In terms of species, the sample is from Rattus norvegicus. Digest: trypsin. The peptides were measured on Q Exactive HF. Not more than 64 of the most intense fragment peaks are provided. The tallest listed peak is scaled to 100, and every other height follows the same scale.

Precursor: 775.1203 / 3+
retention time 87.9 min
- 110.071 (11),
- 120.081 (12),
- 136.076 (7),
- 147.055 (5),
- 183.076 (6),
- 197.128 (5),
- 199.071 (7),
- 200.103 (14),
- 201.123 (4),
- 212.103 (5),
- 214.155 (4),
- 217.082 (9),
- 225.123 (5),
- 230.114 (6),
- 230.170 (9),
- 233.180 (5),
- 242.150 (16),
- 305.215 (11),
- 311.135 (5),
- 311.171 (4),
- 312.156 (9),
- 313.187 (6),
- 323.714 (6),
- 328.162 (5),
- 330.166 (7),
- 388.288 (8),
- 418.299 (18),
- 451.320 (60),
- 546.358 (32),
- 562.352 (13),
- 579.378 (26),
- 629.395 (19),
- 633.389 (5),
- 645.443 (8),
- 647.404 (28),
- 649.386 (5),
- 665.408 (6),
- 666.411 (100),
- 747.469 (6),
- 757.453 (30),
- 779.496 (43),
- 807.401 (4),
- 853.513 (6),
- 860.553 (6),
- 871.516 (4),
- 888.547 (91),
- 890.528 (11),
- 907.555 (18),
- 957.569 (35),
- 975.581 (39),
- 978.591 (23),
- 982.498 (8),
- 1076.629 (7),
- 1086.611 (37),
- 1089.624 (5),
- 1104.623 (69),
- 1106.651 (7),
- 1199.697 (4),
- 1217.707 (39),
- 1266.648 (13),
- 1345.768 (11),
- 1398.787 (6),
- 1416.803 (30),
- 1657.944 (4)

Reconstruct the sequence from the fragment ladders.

The precursor is at m/z 775.1203, its charge is 3+, and its neutral mass is 2322.339 Da.

Start at 19.018 (water plus a proton) and follow the y series from the C-terminus:
y1 451.320: +432.302 = K(+304.21)
y2 579.378: +128.058 = Q
y3 666.411: +87.033 = S
y4 779.496: +113.085 = L/I
y5 907.555: +128.059 = Q
y6 978.591: +71.036 = A
y7 1106.651: +128.060 = Q
Step from the final y ion to the whole peptide (MH+): 1216.70 = a gap, left open

The b series goes from the N-terminus, and its starting value is a proton (1.007):
b1 418.299: +417.292 = L/I with the terminal +304.21
b2 546.358: +128.059 = Q
b3 647.404: +101.046 = T
b5 888.547: +241.143 = a mass that would fit L/I + Q
b6 975.581: +87.034 = S
b7 1104.623: +129.042 = E
b8 1217.707: +113.084 = L/I
b9 1345.768: +128.061 = Q
b10 1416.803: +71.035 = A
b12 1657.944: +241.141 = a mass that would fit L/I + Q
Subtracting water and the last b ion from MH+: 647.39 = a gap, left open

The steps fix (+304.21)-LQT(241.143 Da)SELQAQLSQK(+304.21), where a mass stands for residues that they leave open. Mass does not tell L from I, so L stands for either.

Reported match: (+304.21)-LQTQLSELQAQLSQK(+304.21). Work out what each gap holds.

QL accounts for the 241.143 gap (calc. 241.143).
Peptide mass: 2322.340 Da (calculated).

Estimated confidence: 0.99
Annotation: {"199.07": "internal SE-H2O", "200.10": "internal QA", "201.12": "internal LS", "212.10": "internal QT-H2O", "214.16": "internal QL-CO", "217.08": "internal SE", "230.11": "internal QT", "242.15": "internal QL", "305.22": "cleaved tag", "312.16": "internal LSE-H2O", "313.19": "internal LQA", "328.16": "internal QAQ", "330.17": "internal LSE", "418.30": "b1", "451.32": "y1", "546.36": "b2", "562.35": "y2-NH3", "579.38": "y2", "629.40": "b3-H2O", "647.40": "b3", "649.39": "y3-NH3", "666.41": "y3", "757.45": "b4-H2O", "779.50": "y4", "860.55": "a5", "871.52": "b5-NH3", "888.55": "b5", "890.53": "y5-NH3", "907.56": "y5", "957.57": "b6-H2O", "975.58": "b6", "978.59": "y6", "1076.63": "a7", "1086.61": "b7-H2O", "1089.62": "y7-NH3", "1104.62": "b7", "1106.65": "y7", "1199.70": "b8-H2O", "1217.71": "b8", "1345.77": "b9", "1398.79": "b10-H2O", "1416.80": "b10", "1657.94": "b12"}